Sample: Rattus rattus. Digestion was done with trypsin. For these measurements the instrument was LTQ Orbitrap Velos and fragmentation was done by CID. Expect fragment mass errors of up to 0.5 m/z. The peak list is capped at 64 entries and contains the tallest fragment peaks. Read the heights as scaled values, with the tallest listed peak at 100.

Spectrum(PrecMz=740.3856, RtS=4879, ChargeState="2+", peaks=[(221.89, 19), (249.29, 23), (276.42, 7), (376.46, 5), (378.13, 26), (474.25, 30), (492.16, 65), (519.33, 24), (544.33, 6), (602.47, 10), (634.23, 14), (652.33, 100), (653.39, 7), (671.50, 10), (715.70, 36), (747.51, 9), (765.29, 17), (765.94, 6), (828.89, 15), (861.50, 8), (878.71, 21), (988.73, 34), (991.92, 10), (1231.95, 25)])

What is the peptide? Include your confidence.
1. [+304.2054]-ALLLLC[+57.0215]GGEDD (0.99)

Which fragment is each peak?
[(249.29, "y2"), (376.46, "b1"), (378.13, "y3"), (492.16, "y5"), (602.47, "b3"), (634.23, "y6-H2O"), (652.33, "y6"), (653.39, "y6 isotope"), (715.70, "b4"), (747.51, "y7-H2O"), (765.29, "y7"), (828.89, "b5"), (861.50, "y8-NH3"), (878.71, "y8"), (988.73, "b6"), (991.92, "y9"), (1231.95, "b9")]

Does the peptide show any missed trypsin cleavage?
It has none.

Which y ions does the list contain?
y2, y3, y5, y6, y7, y8 and y9.

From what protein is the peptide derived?
Annexin A5 (Anxa5, P14668, Rattus norvegicus), residues 309 to 319.

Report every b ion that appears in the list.
b1, b3, b4, b5, b6 and b9.